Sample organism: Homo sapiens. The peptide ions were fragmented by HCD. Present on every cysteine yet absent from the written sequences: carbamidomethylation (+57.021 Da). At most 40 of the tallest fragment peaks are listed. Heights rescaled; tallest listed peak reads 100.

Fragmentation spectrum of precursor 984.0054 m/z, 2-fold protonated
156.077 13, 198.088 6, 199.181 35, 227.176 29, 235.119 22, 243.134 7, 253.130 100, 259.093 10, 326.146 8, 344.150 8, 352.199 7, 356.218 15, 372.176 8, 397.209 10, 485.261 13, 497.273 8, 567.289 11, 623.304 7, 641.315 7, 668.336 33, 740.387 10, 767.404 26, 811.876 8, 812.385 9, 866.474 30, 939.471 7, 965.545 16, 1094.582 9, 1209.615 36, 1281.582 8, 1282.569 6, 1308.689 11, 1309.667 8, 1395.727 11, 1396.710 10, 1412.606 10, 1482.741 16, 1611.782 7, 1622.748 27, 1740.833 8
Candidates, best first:
1. LIEESSVDEVVVTNTVPH (confidence 99%)
Mods: none | Theoretical neutral mass: 1965.9895 Da | Precursor error: +3.4 ppm | Matched intensity: 76% | Backbone bonds with an ion: 14 of 17 | Protein: Phosphoribosyl pyrophosphate synthase-associated protein 1 (PRPSAP1, Q14558) | Location: 296-313 | Observed mass: 1965.996 Da | Order taken from the database: N14-T15
Interpreted peaks: 253.130 is y(2), 1209.615 is y(11), 199.181 is a(2), 668.336 is y(6), 866.474 is y(8), 227.176 is b(2), 767.404 is y(7), 235.119 is y(2)-18, 965.545 is y(9), 1482.741 is y(14), 356.218 is b(3), 156.077 is y(1), 485.261 is b(4), 1308.689 is y(12), 567.289 is y(5), 740.387 is b(7)-18, 259.093 is int. EE, 1094.582 is y(10), 1740.833 is y(16), 372.176 is int. IEE, 1611.782 is y(15), 243.134 is int. IE, 352.199 is y(3), 641.315 is b(6)-18